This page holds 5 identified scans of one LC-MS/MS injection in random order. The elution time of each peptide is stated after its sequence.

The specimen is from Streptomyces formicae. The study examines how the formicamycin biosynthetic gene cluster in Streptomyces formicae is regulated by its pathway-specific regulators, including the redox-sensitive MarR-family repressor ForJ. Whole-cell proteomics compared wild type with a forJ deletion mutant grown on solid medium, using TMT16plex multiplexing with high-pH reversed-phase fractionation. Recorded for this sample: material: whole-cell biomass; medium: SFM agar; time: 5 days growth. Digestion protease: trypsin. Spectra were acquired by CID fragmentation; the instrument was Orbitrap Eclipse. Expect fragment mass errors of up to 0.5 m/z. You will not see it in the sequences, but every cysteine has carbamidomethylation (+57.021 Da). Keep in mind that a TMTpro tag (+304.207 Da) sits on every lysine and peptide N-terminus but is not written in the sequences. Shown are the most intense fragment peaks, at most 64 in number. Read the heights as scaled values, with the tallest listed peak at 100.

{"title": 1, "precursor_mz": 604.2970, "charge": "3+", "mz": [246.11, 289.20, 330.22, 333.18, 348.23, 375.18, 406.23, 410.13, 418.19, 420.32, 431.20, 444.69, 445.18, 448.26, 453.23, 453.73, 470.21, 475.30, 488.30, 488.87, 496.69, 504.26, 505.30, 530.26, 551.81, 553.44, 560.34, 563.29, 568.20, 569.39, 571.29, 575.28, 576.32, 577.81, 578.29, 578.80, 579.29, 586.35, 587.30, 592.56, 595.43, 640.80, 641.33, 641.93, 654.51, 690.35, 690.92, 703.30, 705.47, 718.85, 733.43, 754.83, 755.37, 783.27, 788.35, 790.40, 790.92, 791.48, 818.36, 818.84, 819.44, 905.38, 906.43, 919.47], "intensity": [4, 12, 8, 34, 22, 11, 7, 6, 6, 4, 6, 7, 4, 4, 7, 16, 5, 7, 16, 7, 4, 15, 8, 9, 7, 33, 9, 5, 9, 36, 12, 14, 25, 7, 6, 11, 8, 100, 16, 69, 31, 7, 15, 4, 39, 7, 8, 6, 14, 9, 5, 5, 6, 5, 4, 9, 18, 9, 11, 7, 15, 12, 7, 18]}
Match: TGLENSSDQAEEAR [99%]
Marked peaks:
- 246.11: y2
- 375.18: y3
- 406.23: b1
- 453.23: y8^2
- 496.69: y9^2
- 504.26: y4
- 553.44: y10^2
- 575.28: y5
- 576.32: b3
- 654.51: b10^2
- 705.47: b4
- 718.85: b11^2
- 818.36: y7
- 818.84: b13^2
- 819.44: b5
- 905.38: y8
Elution time: 41.2 minutes

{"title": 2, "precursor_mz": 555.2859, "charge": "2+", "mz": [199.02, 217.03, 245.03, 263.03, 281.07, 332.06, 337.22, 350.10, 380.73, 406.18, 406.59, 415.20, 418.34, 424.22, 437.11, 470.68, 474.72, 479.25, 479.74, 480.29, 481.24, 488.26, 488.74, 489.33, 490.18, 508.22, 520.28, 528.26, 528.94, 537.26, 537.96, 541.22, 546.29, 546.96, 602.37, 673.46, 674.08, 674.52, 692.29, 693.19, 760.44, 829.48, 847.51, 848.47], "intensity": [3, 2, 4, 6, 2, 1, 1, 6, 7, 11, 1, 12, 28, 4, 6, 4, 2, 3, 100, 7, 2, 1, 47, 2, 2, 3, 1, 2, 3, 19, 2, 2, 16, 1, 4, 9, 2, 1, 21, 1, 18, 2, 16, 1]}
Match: LPSASSED [99%]
Marked peaks:
- 245.03: y2-H2O
- 263.03: y2
- 350.10: y3
- 418.34: b1
- 437.11: y4
- 508.22: y5
- 546.29: p-H2O^2
- 602.37: b3
- 673.46: b4
- 692.29: y7
- 693.19: y7 isotope
- 760.44: b5
- 829.48: b6-H2O
- 847.51: b6
- 848.47: b6 isotope
Elution time: 50.5 minutes

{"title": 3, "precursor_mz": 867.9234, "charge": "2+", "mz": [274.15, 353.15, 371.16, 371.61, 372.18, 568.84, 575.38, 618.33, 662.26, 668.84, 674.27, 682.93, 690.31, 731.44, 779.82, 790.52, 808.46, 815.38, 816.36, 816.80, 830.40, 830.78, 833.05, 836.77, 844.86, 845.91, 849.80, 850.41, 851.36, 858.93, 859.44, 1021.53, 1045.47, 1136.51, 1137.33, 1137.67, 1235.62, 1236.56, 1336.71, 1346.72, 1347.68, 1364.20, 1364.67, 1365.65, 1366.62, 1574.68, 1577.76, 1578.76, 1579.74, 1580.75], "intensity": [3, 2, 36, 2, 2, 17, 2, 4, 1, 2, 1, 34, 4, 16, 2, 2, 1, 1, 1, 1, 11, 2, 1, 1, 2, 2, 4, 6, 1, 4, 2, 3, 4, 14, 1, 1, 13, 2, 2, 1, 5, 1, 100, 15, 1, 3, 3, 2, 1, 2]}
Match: RNSQCADVEPPTG [99%]
Marked peaks:
- 274.15: y3
- 371.16: y4
- 568.84: b7^2
- 575.38: b2
- 618.33: b8^2
- 682.93: b9^2
- 731.44: b10^2
- 779.82: b11^2
- 830.40: b12^2
- 858.93: p-H2O^2
- 1021.53: b6
- 1136.51: b7
- 1137.33: b7 isotope
- 1235.62: b8
- 1236.56: b8 isotope
- 1336.71: a9
- 1347.68: b9-NH3
- 1364.67: b9
- 1365.65: b9 isotope
Elution time: 39.5 minutes

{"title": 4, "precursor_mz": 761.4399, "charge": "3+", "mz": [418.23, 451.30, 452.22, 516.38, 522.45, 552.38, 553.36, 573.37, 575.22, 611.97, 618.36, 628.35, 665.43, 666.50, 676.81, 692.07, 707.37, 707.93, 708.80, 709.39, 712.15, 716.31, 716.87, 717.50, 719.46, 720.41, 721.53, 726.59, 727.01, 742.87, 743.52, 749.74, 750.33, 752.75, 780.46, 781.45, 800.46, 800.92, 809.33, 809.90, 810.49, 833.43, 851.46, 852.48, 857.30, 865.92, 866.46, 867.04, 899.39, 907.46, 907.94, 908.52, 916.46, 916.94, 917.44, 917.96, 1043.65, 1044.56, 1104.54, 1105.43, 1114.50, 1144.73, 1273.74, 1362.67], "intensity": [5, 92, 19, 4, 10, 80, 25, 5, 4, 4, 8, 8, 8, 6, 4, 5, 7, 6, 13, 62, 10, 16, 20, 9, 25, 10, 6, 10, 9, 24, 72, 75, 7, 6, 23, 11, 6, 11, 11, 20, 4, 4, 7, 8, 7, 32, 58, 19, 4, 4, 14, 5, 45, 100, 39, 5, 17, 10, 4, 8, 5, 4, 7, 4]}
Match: TVLTPNITEGTADLTK [99%]
Marked peaks:
- 451.30: y1
- 452.22: y1 isotope
- 522.45: b7^2
- 552.38: y2
- 553.36: y2 isotope
- 618.36: b3
- 628.35: b9-H2O^2
- 665.43: y3
- 676.81: y10^2
- 707.37: b11-H2O^2
- 716.87: b11^2
- 719.46: b4
- 720.41: b4 isotope
- 742.87: b12-H2O^2
- 780.46: y4
- 781.45: y4 isotope
- 800.46: b13-H2O^2
- 809.90: b13^2
- 851.46: y5
- 866.46: b14^2
- 907.46: b15-H2O^2
- 916.94: b15^2
- 1043.65: b7
- 1044.56: b7 isotope
- 1144.73: b8
- 1273.74: b9
Elution time: 78.1 minutes

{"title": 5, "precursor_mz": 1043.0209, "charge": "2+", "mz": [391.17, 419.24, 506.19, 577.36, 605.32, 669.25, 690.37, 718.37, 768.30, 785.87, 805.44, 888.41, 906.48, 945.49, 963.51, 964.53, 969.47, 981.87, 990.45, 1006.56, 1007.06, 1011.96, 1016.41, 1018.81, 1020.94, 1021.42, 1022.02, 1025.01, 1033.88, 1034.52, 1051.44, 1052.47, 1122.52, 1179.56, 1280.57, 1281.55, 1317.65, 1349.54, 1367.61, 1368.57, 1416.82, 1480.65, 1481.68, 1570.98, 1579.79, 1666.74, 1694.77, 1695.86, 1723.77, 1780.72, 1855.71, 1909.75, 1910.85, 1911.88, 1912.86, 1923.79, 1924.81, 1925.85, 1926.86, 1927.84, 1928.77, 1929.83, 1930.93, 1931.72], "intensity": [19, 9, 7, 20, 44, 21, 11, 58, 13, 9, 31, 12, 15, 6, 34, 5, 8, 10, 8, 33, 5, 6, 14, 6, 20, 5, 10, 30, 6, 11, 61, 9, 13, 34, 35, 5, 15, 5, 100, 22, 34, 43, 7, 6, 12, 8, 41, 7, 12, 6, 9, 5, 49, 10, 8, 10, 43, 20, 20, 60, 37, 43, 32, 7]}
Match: GGWISTGAPWVYDTDR [99%]
Marked peaks:
- 391.17: y3
- 419.24: b2
- 506.19: y4
- 577.36: a3
- 605.32: b3
- 669.25: y5
- 690.37: a4
- 718.37: b4
- 768.30: y6
- 805.44: b5
- 888.41: b6-H2O
- 906.48: b6
- 945.49: b7-H2O
- 963.51: b7
- 964.53: b7 isotope
- 1033.88: p-H2O^2
- 1051.44: y8
- 1052.47: y8 isotope
- 1122.52: y9
- 1179.56: y10
- 1280.57: y11
- 1281.55: y11 isotope
- 1317.65: b10
- 1349.54: y12-H2O
- 1367.61: y12
- 1368.57: y12 isotope
- 1416.82: b11
- 1480.65: y13
- 1481.68: y13 isotope
- 1579.79: b12
- 1666.74: y14
- 1694.77: b13
- 1695.86: b13 isotope
- 1723.77: y15
- 1910.85: b15
- 1911.88: b15 isotope
Elution time: 85.5 minutes